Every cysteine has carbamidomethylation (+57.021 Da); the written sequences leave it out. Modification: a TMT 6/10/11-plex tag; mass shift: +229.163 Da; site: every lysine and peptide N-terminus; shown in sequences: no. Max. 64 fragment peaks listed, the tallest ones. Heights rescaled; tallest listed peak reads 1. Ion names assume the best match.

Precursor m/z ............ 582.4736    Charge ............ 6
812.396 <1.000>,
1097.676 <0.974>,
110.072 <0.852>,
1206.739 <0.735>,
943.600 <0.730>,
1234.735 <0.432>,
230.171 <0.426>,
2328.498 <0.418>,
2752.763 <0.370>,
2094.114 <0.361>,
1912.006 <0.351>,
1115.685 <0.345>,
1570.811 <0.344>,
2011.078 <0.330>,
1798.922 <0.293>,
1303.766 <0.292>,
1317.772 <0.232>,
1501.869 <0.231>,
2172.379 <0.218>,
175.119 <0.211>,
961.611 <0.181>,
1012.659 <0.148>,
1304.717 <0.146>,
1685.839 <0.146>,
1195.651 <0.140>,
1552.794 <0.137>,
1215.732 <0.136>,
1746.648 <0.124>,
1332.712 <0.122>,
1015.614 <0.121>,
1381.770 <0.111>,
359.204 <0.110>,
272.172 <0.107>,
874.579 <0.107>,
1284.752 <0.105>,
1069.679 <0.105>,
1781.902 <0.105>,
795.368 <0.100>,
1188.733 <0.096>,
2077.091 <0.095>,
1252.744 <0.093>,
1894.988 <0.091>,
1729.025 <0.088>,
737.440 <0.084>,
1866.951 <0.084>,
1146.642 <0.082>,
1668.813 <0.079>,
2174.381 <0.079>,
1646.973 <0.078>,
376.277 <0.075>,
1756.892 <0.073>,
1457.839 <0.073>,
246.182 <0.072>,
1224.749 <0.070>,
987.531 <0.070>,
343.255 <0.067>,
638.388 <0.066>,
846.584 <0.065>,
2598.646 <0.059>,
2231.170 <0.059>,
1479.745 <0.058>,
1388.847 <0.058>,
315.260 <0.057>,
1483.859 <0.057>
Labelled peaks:
  175.119 y1
  359.204 y3
  812.396 y6
  1570.811 y11
  1685.839 y12
  1798.922 y13
  1912.006 y14
  2011.078 y15
  343.255 b1
  874.579 b4
  1195.651 b7
  1332.712 b8
  1479.745 b9
  795.368 y6-NH3
  1552.794 y11-H2O
  1668.813 y12-NH3
  1781.902 y13-NH3
  1894.988 y14-NH3
  2094.114 y16-CH4SO
  2231.170 y17-CH4SO
  943.600 b5-H3PO4
  1097.676 b7-H3PO4
  1234.735 b8-H3PO4
  1381.770 b9-H3PO4
  315.260 a1
  846.584 a4
  1304.717 a8
  110.072 imm(H)
  230.171 intact tag
Match: ISSKS[+79.9663]PGHM[+15.9949]VILDQTKGDHCRPSR
Confidence in the match: 0.80
Close rivals: none close

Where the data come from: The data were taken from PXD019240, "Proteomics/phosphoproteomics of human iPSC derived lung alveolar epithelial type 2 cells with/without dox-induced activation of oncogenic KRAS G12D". The biological material was derived from Homo sapiens. Enzyme used for proteolysis: trypsin. The instrument used was Q Exactive HF-X. Processing: isotope clusters collapsed and converted to charge 1; other peaks left as measured.